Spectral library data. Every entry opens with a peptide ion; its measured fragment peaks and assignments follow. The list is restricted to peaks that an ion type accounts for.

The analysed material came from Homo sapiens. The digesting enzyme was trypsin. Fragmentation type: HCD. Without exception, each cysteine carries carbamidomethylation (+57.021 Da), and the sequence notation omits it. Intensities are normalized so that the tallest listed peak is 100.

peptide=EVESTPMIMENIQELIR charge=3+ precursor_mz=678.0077
102.0553	35	a1
104.0532	54	imm(M)
175.1189	62	y1
201.1053	22	PM-CO internal
201.1233	49	a2
211.1075	36	b2-H2O
229.1000	40	PM internal
229.1187	19	b2
261.0894	18	ME internal
288.2029	26	y2
340.1514	22	b3-H2O
342.1843	23	PMI internal
371.1941	9	IQE internal
375.1323	10	MEN internal
401.2864	23	y3
427.1791	10	b4-H2O
528.2266	24	b5-H2O
530.3296	43	y4
546.2392	12	b5
602.2705	14	PMIME internal
658.3878	100	y5
771.4715	34	y6
774.3386	12	b7
885.5155	60	y7
997.5322	20	y8-NH3
1014.5593	50	y8
1128.5674	18	y9-NH3
1145.5986	50	y9
1258.6799	19	y10
ID confidence: 0.99

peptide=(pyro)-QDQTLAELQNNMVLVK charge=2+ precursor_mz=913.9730
101.0715	11	imm(Q)
129.1026	24	y1-H2O
130.0866	27	y1-NH3
147.1131	43	y1
157.1337	22	LA-CO internal
185.1287	46	LA internal
197.1285	9	TL-H2O internal
215.1391	9	TL internal
242.1508	8	LQ internal
244.0931	16	DQ internal
246.1822	12	y2
355.1246	18	b3
359.2677	21	y3
428.1805	10	a4
438.1631	100	b4-H2O
456.1730	69	b4
551.2463	49	b5-H2O
569.2570	33	b5
640.2954	27	b6
769.3391	11	b7
817.4669	19	y7
928.4894	11	y8-NH3
945.5193	25	y8
1058.6023	25	y9
1187.6418	26	y10
1258.6846	42	y11
ID confidence: 0.99